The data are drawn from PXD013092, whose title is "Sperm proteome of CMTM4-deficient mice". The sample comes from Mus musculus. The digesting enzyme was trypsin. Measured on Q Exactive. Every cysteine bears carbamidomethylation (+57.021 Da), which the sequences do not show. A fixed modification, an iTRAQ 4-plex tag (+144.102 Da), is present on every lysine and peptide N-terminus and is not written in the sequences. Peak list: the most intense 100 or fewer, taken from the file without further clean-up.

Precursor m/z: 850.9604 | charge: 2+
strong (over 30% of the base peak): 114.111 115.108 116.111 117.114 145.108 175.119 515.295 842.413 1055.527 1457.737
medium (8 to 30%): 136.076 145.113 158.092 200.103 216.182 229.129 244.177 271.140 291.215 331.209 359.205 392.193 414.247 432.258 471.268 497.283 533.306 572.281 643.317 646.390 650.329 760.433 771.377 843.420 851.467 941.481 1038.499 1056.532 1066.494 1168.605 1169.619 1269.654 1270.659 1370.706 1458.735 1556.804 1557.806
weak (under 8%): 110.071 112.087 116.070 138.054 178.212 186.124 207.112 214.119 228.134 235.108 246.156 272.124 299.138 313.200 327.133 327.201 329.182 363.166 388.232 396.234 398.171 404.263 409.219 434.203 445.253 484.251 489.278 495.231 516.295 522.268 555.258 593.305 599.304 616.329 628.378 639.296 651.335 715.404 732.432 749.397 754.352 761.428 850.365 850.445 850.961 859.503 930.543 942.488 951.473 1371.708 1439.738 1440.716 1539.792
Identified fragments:
mz,ion
175.119,y1+
246.156,y2+
409.219,y3+
572.281,y4+
643.317,y5+
771.377,y6+
842.413,y7+
941.481,y8+
1055.527,y9+
1168.605,y10+
1269.654,y11+
1370.706,y12+
1457.737,y13+
244.177,b1+
331.209,b2+
432.258,b3+
533.306,b4+
646.390,b5+
760.433,b6+
859.503,b7+
930.543,b8+
158.092,y1-NH3+
229.129,y2-NH3+
392.193,y3-NH3+
555.258,y4-NH3+
754.352,y6-NH3+
1038.499,y9-NH3+
1439.738,y13-H2O+
1440.716,y13-NH3+
313.200,b2-H2O+
414.247,b3-H2O+
515.295,b4-H2O+
628.378,b5-H2O+
216.182,a1+
404.263,a3+
732.432,a6+
850.961,parent++
186.124,internal NV-CO
200.103,internal AQ
207.112,internal AY-CO
214.119,internal NV
228.134,internal LN
235.108,internal AY
271.140,internal AQA
299.138,internal YY-CO
327.133,internal YY
327.201,internal LNV
329.182,internal TLN
363.166,internal QAY
398.171,internal AYY
434.203,internal AQAY
112.087,R-NH3 immonium
136.076,Y immonium
145.108,intact tag
114.111,reporter
115.108,reporter
116.111,reporter
117.114,reporter
516.295,b4-H2O+ 13C
843.420,y7+ 13C
942.488,y8+ 13C
1056.532,y9+ 13C
1270.659,y11+ 13C
1371.708,y12+ 13C
1458.735,y13+ 13C
Candidate: VSTTLNVAQAYYAR (confident)
Elemental formula: C73[13C]3H121N20[15N]O23
Calculated monoisotopic mass: 1699.9015 Da
Precursor mass error: +2.8 ppm
Intensity explained: 80%
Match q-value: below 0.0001
Protein: Unconventional myosin-Ib (Myo1b, P46735)